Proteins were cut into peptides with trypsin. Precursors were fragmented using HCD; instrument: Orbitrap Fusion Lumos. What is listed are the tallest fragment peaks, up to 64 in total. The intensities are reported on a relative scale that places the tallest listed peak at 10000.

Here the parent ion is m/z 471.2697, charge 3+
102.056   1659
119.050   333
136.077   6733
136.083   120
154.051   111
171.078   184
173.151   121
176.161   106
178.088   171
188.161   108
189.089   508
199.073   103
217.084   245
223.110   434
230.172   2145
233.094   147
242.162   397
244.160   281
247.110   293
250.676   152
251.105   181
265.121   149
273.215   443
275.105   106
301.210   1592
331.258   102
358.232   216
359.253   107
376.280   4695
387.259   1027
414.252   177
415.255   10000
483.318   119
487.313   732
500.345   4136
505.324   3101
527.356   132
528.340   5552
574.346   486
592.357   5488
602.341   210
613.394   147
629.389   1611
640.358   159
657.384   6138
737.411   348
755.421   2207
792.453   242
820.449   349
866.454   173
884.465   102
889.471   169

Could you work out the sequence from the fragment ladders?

With m/z 471.2697 and charge 3+, the precursor has a neutral mass of 1410.787 Da.

y ions in order from the C-terminus, measured from water plus a proton (19.018):
y1 376.280: +357.262 = K(+229.16)
y2 505.324: +129.044 = E
y3 592.357: +87.033 = S
y4 755.421: +163.064 = Y
y5 884.465: +129.044 = E
The last y ion falls 527.33 short of MH+, which corresponds to a gap of unknown composition

Here is the b series, read from the N-terminus and starting from a proton (1.007):
b1 301.210: +300.203 = A with the terminal +229.16
b2 415.255: +114.045 = N
b3 528.340: +113.085 = L/I
b4 657.384: +129.044 = E
b5 820.449: +163.065 = Y
Last b -> MH+ - H2O (whole peptide): 573.33 = a gap of unknown composition

The matched peptide is (+229.16)-ANIEYSEK(+229.16), calculated mass 1410.776 Da. The steps do not tell L from I, so the letters chosen there are not shown by the ladders.

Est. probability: 99%
Ion assignments: imm. E 102.056; imm. Y 136.077; int SE-28 189.089; int SE-18 199.073; int SE 217.084; int YS-28 223.110; cleaved tag 230.172; int YS-18 233.094; y2-18^2 244.160; int YS 251.105; a1 273.215; b1 301.210; y1-17 359.253; y1 376.280; a2 387.259; b2 415.255; y2-18 487.313; a3 500.345; y2 505.324; b3 528.340; y3-18 574.346; y3 592.357; a4 629.389; b4-17 640.358; b4 657.384; y4-18 737.411; y4 755.421; a5 792.453; b5 820.449; y5-18 866.454; y5 884.465; b6-18 889.471